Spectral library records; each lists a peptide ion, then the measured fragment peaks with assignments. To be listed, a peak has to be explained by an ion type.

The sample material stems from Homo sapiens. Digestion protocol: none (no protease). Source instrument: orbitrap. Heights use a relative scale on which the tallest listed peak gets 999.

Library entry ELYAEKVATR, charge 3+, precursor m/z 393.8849
(84.045,128)(Imm-E-H2O)  (84.082,123)(Imm-K-NH3)  (86.097,474)(Imm-L/I)
(102.056,100)(a1)  (112.088,23)(Imm-R-NH3)  (136.076,999)(Imm-Y)
(173.093,58)(AT internal)  (175.119,73)(y1)  (201.087,33)(AE internal)
(207.113,115)(YA-CO internal)  (215.139,126)(a2)  (225.124,21)(b2-H2O)
(235.109,67)(YA internal)  (276.168,27)(y2)  (287.686,14)(y5++)
(329.183,21)(AEK internal)  (343.206,54)(y6-H2O++)  (347.205,227)(y3)
(352.209,24)(y6++)  (387.728,91)(y7++)  (388.185,25)(b3-H2O)
(428.255,17)(AEKV internal)  (446.273,266)(y4)  (574.371,125)(y5)
(703.413,96)(y6)  (774.450,31)(y7)  (937.512,99)(y8)
Confidence in the match: confident, 99%

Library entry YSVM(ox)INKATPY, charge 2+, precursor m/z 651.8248
(136.076,244)(Imm-Y)  (159.112,12)(SV-CO internal)  (182.081,39)(y1)
(187.108,23)(SV internal)  (199.108,13)(TP internal)  (223.108,81)(a2)
(233.092,37)(b2-H2O)  (233.130,19)(M(ox)I-CO internal)  (247.110,27)(VM(ox) internal)
(251.102,86)(b2)  (261.128,17)(M(ox)I internal)  (279.134,999)(y2)
(332.162,57)(b3-H2O)  (334.142,25)(SVM(ox) internal)  (356.229,14)(INK internal)
(380.186,28)(y3)  (415.228,25)(NKAT internal)  (497.206,59)(b4)
(579.313,14)(y5)  (675.354,68)(y6-H2O)  (693.354,17)(y6)
(806.441,18)(y7)  (859.469,32)(b8-CH4SO)  (905.445,20)(b8-H2O)
(923.473,17)(b8)  (953.468,18)(y8)  (960.515,55)(b9-CH4SO)
(1006.499,49)(b9-H2O)  (1024.518,106)(b9)
Confidence in the match: confident, 99%